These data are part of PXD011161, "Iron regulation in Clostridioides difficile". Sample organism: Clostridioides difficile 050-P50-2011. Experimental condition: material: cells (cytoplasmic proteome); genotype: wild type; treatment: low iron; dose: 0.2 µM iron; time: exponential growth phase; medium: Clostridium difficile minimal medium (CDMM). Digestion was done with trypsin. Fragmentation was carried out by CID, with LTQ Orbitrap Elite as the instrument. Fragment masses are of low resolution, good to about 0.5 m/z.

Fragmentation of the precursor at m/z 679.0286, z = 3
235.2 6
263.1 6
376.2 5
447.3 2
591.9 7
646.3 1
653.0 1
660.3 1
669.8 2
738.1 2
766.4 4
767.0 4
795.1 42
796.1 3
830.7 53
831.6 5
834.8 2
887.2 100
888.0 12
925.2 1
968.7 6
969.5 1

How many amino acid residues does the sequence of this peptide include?
19 residues in total.

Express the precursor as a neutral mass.
In daltons, 2034.064, from (m/z − 1.00728) × 3.

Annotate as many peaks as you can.
235.2 a2; 263.1 b2; 376.2 b3; 591.9 y17+++; 766.4 y14++; 795.1 y15++; 830.7 y16++; 887.2 y17++; 968.7 y18++

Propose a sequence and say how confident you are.
* VYLAGGVNSISKDVENELK [99%]

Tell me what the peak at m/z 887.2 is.
The identity of the m/z 887.2 peak is y17++: the last 17 residues (LAGGVNSISKDVENELK), charge 2+.

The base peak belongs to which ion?
The ion observed at m/z 887.2 is y17++. It represents the last 17 residues (LAGGVNSISKDVENELK), charge 2+.

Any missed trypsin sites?
Yes: after K12 (1 in all).

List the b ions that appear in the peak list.
b2 and b3.